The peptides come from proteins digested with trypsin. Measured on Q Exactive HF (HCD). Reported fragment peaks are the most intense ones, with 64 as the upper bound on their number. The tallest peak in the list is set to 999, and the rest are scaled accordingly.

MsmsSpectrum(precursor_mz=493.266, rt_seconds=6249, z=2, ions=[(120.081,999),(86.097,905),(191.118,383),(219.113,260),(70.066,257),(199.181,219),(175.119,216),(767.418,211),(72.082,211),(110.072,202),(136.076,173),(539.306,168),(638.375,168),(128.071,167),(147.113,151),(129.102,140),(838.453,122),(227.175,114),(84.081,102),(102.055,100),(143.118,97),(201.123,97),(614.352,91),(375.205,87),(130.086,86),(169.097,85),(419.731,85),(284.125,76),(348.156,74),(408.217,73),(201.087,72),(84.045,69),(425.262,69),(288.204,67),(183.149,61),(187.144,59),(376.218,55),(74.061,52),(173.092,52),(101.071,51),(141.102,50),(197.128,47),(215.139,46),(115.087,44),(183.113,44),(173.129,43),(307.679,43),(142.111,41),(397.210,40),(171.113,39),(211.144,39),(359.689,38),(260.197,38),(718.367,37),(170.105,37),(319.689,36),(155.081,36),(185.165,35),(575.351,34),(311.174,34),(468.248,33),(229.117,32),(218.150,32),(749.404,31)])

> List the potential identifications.
FAEVNHIR
Probability correct: 0.99

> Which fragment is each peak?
[(72.082, "Imm-V"), (84.045, "Imm-E-H2O"), (86.097, "Imm-L/I"), (102.055, "Imm-E"), (110.072, "Imm-H"), (120.081, "Imm-F"), (173.092, "int. AE-CO"), (175.119, "y1"), (191.118, "a2"), (201.087, "int. AE"), (201.123, "int. EV-CO"), (219.113, "b2"), (229.117, "int. EV"), (288.204, "y2"), (311.174, "y5-NH3^2"), (319.689, "y5^2"), (348.156, "b3"), (375.205, "y6-H2O^2"), (419.731, "y7^2"), (425.262, "y3"), (539.306, "y4"), (638.375, "y5"), (749.404, "y6-H2O"), (767.418, "y6"), (838.453, "y7")]

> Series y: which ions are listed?
y1, y2, y3, y4, y5, y6 and y7.

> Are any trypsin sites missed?
The peptide contains none.